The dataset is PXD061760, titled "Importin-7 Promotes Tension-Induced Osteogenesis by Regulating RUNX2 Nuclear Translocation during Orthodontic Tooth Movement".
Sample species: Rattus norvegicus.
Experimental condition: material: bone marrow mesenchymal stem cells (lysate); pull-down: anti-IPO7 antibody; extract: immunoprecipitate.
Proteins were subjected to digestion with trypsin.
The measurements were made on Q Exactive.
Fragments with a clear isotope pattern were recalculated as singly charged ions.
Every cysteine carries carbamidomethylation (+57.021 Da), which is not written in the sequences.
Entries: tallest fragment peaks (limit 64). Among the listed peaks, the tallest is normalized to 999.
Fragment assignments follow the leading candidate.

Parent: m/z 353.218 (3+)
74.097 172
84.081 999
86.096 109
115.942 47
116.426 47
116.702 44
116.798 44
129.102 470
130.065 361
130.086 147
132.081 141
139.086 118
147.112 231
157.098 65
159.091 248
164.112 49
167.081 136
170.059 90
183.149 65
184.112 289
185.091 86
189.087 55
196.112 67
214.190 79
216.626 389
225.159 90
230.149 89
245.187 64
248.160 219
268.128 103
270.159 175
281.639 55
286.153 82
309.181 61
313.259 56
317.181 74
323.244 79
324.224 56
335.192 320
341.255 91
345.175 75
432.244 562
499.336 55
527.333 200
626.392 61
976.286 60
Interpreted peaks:
- 147.112: y1 +K
- 248.160: y2 +T
- 335.192: y3 +S
- 432.244: y4 +P
- 216.626: y4²⁺
- 341.255: b3 +KLV
- 527.333: b4 +W
- 129.102: y1-H2O
- 130.086: y1-NH3
- 230.149: y2-H2O
- 317.181: y3-H2O
- 225.159: b2-NH3
- 323.244: b3-H2O
- 324.224: b3-NH3
- 214.190: a2
- 313.259: a3
- 499.336: a4
- 157.098: int. PS-CO
- 167.081: int. PS-H2O
- 185.091: int. PS
- 189.087: int. ST
- 286.153: int. VW
- 84.081: immonium K-NH3
- 86.096: immonium L/I
- 159.091: immonium W
Match: KLVWVPSTK
Est. probability: 0.99
Mods: none; Chemical formula: C51H84N12O12; Theoretical neutral mass: 1056.6332 Da; Intensity explained: 70%; Bond coverage: 6 of 8; Protein match: Myosin-9 (Myh9, Q62812); Protein positions: 30-38; Measured neutral mass: 1056.632 Da